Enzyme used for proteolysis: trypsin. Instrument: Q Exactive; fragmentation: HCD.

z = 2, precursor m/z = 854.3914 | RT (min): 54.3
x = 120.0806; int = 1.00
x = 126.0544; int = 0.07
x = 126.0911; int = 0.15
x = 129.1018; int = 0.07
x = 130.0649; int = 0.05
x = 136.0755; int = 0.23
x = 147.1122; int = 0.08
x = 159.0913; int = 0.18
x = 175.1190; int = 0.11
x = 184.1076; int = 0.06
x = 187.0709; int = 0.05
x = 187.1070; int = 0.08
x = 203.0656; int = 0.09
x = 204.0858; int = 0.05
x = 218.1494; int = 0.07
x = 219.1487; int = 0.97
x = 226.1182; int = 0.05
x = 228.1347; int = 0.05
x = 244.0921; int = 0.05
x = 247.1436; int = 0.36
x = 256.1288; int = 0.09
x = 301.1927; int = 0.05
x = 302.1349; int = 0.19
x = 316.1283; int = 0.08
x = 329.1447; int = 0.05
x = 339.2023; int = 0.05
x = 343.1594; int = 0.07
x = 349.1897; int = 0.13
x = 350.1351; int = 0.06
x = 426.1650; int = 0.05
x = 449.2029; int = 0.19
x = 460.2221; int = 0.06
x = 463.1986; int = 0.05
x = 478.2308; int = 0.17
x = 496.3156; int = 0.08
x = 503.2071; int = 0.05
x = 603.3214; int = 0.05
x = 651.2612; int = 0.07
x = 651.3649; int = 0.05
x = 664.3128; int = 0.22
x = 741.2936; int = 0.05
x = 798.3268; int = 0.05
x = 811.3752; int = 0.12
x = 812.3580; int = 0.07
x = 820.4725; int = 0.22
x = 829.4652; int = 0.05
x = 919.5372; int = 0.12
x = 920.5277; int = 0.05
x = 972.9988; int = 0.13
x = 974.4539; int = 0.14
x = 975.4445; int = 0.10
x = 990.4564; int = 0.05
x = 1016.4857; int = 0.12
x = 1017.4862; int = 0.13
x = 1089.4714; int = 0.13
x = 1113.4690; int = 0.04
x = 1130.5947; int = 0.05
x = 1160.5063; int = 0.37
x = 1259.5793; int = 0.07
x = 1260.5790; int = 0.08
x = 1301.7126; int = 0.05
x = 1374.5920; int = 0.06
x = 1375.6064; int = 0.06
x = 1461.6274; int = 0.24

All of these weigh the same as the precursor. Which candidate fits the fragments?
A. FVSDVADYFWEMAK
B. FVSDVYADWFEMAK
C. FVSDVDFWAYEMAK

Candidate A: FVSDVADYFWEMAK.

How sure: very high
Fragment annotation:
120.0806,imm(F)
129.1018,y1-H2O
136.0755,imm(Y)
147.1122,y1
159.0913,imm(W)
187.0709,int. AD
187.1070,int. VS
203.0656,int. SD
218.1494,y2
219.1487,a2
247.1436,b2
302.1349,int. VSD
316.1283,int. WE
349.1897,y3
350.1351,int. ADY
426.1650,int. DYF
449.2029,b4
460.2221,y4-H2O
463.1986,int. FWE
478.2308,y4
664.3128,y5
811.3752,y6
974.4539,y7
1089.4714,y8
1160.5063,y9
1259.5793,y10
1260.5790,y10 isotope
1374.5920,y11
1375.6064,y11 isotope
1461.6274,y12